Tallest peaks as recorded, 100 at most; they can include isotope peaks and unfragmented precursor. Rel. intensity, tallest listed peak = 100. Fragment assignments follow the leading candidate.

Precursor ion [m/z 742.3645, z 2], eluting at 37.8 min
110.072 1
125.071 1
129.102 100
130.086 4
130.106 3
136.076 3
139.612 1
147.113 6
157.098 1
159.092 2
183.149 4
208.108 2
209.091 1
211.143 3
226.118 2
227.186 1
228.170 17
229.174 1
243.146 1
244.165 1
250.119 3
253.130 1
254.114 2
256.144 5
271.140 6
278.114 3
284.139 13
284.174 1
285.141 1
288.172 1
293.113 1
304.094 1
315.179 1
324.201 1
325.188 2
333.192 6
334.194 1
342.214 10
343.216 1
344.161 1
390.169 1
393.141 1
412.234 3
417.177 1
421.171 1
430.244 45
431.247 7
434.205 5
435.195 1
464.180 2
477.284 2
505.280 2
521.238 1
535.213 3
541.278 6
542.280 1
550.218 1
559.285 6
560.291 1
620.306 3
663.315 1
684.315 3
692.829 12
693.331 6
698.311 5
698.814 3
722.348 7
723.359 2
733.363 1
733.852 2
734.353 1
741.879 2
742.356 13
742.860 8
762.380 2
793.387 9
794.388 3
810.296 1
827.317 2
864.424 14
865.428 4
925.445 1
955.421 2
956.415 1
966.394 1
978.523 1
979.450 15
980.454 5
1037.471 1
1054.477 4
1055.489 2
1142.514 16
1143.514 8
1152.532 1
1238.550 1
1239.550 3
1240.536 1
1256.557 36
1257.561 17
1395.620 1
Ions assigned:
y(1) +K: 147.113
y(2) +W: 333.192
y(3) +P: 430.244
y(4) +E: 559.285
y(5) +Y: 722.348
y(6) +A: 793.387
y(7) +A: 864.424
y(8) +D: 979.450
y(9) +Y: 1142.514
y(10) +N: 1256.557
y(11)^2 +K: 692.829
b(2) +VK: 228.170
b(3) +N: 342.214
b(4) +Y: 505.280
b(5) +D: 620.306
b(7) +AA: 762.380
b(8) +Y: 925.445
b(9) +E: 1054.477
y(1)-H2O: 129.102
y(1)-NH3: 130.086
y(2)-H2O: 315.179
y(3)-H2O: 412.234
y(4)-H2O: 541.278
y(10)-H2O: 1238.550
y(11)-NH3^2: 684.315
b(2)-NH3: 211.143
b(3)-H2O: 324.201
b(3)-NH3: 325.188
a(4): 477.284
prec-H2O^2: 733.363
prec-NH3^2: 733.852
int. KN: 243.146
int. NY-CO: 250.119
int. PW-CO: 256.144
int. NY: 278.114
int. PW: 284.139
int. YE: 293.113
int. NYD: 393.141
int. YDAA: 421.171
int. NYDA: 464.180
int. KNYD: 521.238
imm. Y: 136.076
imm. W: 159.092
y(1)-H2O+i: 130.106
b(2)+i: 229.174
int. PW+i: 285.141
y(2)+i: 334.194
b(3)+i: 343.216
y(3)+i: 431.247
y(4)-H2O+i: 542.280
y(4)+i: 560.291
y(11)^2+i: 693.331
prec-NH3^2+i: 734.353
y(6)+i: 794.388
y(7)+i: 865.428
y(8)+i: 980.454
b(9)+i: 1055.489
y(9)+i: 1143.514
y(10)+i: 1257.561
Best candidate: VKNYDAAYEPWK
Posterior probability: 99%
Mods: none; Formula: C70H98N16O20; Monoisotopic mass: 1482.7143 Da; Mass error: +0.1 ppm; Explained intensity: 83%; Backbone bonds with an ion: 11 of 11; Measured neutral mass: 1482.714 Da

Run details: Taxon: Maribacter sp. MAR_2009_72. The sample: strain: MAR_2009_72 (DSM 29384); material: cells; medium: HaHa_100V with 0.3 g/L casamino acids; treatment: galactose; dose: 2 g/L; time: harvest at OD600 0.25. The peptides result from digestion with trypsin. Note that the data were acquired on Q Exactive HF with HCD fragmentation.